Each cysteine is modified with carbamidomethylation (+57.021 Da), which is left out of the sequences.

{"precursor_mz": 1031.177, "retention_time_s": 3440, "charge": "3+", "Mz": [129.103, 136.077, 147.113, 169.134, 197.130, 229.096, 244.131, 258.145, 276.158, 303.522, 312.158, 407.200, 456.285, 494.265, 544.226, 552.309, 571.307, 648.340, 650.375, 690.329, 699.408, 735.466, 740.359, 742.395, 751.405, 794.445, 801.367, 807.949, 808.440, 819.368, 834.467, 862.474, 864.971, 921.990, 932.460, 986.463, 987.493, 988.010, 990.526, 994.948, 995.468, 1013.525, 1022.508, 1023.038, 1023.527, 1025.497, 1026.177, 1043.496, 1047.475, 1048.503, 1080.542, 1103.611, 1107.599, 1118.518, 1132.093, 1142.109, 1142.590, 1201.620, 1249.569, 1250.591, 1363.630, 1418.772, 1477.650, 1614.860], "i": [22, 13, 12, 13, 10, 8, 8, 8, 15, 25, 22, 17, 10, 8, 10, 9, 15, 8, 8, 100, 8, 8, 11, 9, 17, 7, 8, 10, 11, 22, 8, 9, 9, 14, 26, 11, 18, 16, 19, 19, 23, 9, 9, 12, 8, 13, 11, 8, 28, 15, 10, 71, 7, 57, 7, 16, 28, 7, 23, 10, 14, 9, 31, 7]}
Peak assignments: 147.11 y1, 276.16 y2, 407.20 y3, 690.33 y5, 819.37 y6, 932.46 y7, 1047.48 y8, 1118.52 y9, 1249.57 y10, 994.95 y17^2+, 244.13 b2, 456.29 b4, 571.31 b5, 699.41 b6, 862.47 b7, 990.53 b8, 1103.61 b9, 552.31 b9^2+, 921.99 b16^2+, 987.49 b17^2+, 1080.54 b19^2+, 129.10 y1-H2O, 258.15 y2-H2O, 801.37 y6-H2O, 1025.50 precursor-NH3^3+, 312.16 internal IN(-17.03)T, 544.23 internal EPWM, 136.08 imm(Y)
Matches: {"KDIVDKYQIP(+15.99)IDSIN(-17.03)TMADLEPWMEK": "45%", "KDIVDKYQIPIDSIN(-17.03)TM(+15.99)ADLEPWMEK": "25%"}
Precursor neutral mass: 3090.509 Da

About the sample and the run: Derived from Cohnella sp. Experimental condition: strain: 56 VKM B-36720; genome: JAZDQE000000000; material: culture supernatant (secretome); extract: in-gel tryptic digest. Digestion enzyme: trypsin. The peptide ions were fragmented by HCD; the mass spectrometer was Q Exactive HF.